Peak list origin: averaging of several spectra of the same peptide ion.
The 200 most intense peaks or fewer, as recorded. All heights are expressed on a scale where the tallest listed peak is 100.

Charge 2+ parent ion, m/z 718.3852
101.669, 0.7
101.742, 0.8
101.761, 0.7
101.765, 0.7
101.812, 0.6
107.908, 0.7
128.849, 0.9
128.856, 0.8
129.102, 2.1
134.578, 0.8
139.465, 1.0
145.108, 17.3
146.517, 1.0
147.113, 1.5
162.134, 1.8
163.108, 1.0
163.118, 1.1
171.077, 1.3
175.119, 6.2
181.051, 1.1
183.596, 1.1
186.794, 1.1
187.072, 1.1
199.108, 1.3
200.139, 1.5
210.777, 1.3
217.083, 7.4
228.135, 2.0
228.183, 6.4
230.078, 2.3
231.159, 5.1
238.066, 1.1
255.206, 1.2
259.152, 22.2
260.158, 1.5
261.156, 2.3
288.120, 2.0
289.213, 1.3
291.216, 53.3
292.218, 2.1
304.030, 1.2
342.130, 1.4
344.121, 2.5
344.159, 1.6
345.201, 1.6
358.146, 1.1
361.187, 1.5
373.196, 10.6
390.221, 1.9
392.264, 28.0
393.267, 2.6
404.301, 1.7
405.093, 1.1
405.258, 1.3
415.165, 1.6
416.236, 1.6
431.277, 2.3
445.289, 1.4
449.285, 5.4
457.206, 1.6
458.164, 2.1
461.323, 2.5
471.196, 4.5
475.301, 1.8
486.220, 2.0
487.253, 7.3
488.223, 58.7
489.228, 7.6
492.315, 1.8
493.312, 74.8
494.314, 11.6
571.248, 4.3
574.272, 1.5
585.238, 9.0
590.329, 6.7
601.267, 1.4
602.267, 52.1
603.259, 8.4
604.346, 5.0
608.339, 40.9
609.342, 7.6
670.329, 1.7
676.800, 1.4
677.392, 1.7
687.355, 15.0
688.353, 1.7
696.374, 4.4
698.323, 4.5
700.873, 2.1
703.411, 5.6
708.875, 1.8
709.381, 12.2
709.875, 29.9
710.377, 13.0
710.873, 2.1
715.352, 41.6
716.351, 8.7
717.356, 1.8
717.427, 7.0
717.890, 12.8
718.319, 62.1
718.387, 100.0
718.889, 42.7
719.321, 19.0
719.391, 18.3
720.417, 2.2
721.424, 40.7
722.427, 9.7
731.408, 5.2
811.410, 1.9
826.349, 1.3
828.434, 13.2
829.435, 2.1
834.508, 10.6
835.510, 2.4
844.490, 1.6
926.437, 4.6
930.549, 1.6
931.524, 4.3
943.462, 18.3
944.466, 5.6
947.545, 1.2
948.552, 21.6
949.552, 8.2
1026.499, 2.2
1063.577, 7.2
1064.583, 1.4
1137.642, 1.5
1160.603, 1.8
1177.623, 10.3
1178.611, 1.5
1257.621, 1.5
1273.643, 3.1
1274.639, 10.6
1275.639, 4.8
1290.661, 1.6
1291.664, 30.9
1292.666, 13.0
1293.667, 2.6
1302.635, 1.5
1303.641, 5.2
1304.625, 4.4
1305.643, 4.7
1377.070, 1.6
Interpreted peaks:
- 145.11: whole tag
- 200.14: internal NI-CO
- 217.08: internal DT
- 228.14: internal NI
- 230.08: internal ND
- 231.16: a_1
- 259.15: b_1
- 260.16: b_1+i
- 291.22: y_1
- 292.22: y_1+i
- 344.12: internal NDN
- 345.20: a_2
- 373.20: b_2
- 392.26: y_2
- 393.27: y_2+i
- 457.21: internal NDNI
- 471.20: b_3-NH3
- 475.30: y_3-H2O
- 488.22: b_3
- 489.23: b_3+i
- 493.31: y_3
- 494.31: y_3+i
- 574.27: a_4
- 585.24: b_4-NH3
- 590.33: y_4-H2O
- 602.27: b_4
- 608.34: y_4
- 609.34: y_4+i
- 687.36: a_5
- 688.35: a_5+i
- 698.32: b_5-NH3
- 703.41: y_5-H2O
- 709.38: precursor-H2O²⁺
- 709.88: precursor-NH3²⁺
- 710.38: precursor-NH3²⁺+i
- 710.87: precursor-NH3²⁺+2i
- 715.35: b_5
- 716.35: b_5+i
- 717.36: b_5+2i
- 718.39: precursor²⁺
- 718.89: precursor²⁺+i
- 719.39: precursor²⁺+2i
- 721.42: y_5
- 722.43: y_5+i
- 811.41: b_6-NH3
- 828.43: b_6
- 829.44: b_6+i
- 834.51: y_6
- 835.51: y_6+i
- 926.44: b_7-NH3
- 930.55: y_7-H2O
- 931.52: y_7-NH3
- 943.46: b_7
- 944.47: b_7+i
- 948.55: y_7
- 949.55: y_7+i
- 1026.50: b_8-H2O
- 1063.58: y_8
- 1064.58: y_8+i
- 1160.60: y_9-NH3
- 1177.62: y_9
- 1178.61: y_9+i
ID: [+144.1021]-NNDNIIDTTK[+144.1021] (confidence 0.99)
Modifications: an iTRAQ 4-plex tag on the N-terminus and an iTRAQ 4-plex tag on K10 | Molecular formula: C54[13C]6H102N16[15N]2O22 | Monoisotopic mass: 1434.7558 Da | Bonds covered: 9 of 9 | Order not shown by the fragments: none

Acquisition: Organism: Plasmodium falciparum. Fragmentation technique: HCD.